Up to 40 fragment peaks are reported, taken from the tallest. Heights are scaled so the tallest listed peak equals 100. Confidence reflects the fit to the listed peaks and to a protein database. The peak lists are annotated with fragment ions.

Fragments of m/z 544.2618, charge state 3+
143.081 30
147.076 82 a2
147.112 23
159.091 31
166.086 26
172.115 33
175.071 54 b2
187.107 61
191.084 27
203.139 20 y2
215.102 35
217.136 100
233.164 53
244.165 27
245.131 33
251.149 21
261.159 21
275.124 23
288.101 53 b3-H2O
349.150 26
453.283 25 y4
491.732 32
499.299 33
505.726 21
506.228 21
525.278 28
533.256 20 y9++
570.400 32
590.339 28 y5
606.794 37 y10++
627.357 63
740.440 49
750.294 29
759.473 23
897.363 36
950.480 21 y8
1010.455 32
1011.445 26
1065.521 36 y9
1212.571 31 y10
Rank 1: SSMLFDTMQHHLAL
Confidence in the match: 99%
Modifications: none
Molecular formula: C71H111N19O21S2
Error: -0.5 ppm
Backbone bonds with an ion: 7 of 13
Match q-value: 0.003
Source protein: Microtubule-associated protein 1B (Map1b, P15205)

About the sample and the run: Sample: Rattus norvegicus. The study asks how the activated GLP-1 receptor in pancreatic beta cells links to mitochondrial remodelling. Anti-FLAG co-immunoprecipitates from rat INS-1 832/3 cells stably expressing SNAP/FLAG-tagged human GLP-1R were analysed by label-free LC-MS/MS to define receptor interactors under vehicle versus brief agonist stimulation. Sample details: material: beta cell line (insulinoma cells); extract: anti-FLAG co-immunoprecipitate, on-bead tryptic digest. Proteins were cut into peptides with trypsin. The instrument was Q Exactive, and the fragmentation method was HCD.